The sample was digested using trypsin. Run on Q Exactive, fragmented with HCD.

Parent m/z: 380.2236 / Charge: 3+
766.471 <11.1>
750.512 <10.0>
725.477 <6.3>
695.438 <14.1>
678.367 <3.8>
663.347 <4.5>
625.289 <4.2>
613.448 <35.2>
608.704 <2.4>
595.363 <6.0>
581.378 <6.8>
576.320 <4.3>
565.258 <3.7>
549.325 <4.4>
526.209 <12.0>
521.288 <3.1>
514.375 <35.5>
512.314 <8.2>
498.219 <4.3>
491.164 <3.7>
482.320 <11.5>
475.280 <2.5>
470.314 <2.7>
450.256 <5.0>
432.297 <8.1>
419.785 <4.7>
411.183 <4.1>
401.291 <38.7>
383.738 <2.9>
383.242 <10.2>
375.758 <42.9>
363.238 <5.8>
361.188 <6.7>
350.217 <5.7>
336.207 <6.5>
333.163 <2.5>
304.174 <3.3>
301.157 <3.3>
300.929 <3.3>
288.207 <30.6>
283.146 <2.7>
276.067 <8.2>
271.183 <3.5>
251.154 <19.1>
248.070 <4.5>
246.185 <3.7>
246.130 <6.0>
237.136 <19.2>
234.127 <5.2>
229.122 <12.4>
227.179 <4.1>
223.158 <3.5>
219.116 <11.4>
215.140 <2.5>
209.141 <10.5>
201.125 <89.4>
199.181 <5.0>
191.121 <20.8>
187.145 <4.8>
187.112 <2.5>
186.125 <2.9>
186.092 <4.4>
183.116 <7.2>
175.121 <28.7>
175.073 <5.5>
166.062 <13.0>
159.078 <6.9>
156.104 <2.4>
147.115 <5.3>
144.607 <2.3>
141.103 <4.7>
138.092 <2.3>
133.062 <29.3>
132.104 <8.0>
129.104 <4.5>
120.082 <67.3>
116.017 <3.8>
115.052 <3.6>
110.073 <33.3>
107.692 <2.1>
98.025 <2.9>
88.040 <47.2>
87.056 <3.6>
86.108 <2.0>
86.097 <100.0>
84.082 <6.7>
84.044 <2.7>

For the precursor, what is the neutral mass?
Taking the proton mass 1.00728 off the m/z and then multiplying by 3 gives 1137.649 Da.

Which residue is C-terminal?
R, that is, arginine.

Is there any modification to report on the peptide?
Yes. What should be reported: carbamidomethylation on C2.

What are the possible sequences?
DC(cam)IHVLLIR
P(correct): 0.99

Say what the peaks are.
86.097 -> immonium L/I | 88.040 -> a1 | 375.758 -> y6^2 | 401.291 -> y3 | 514.375 -> y4 | 613.448 -> y5 | 110.073 -> immonium H | 288.207 -> y2 | 175.121 -> y1 | 237.136 -> internal HV | 251.154 -> internal IH | 526.209 -> b4 | 209.141 -> internal HV-28 | 750.512 -> y6 | 512.314 -> y8^2 | 276.067 -> b2 | 432.297 -> y7^2 | 199.181 -> internal LL-28 | 248.070 -> a2 | 498.219 -> a4 | 625.289 -> b5 | 411.183 -> internal C(cam)IH | 227.179 -> internal LL | 271.183 -> y2-17 | 223.158 -> internal IH-28 | 144.607 -> y2^2

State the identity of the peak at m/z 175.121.
The peak at m/z 175.121 comes from y1, that is, the last residue (R), charge 1+.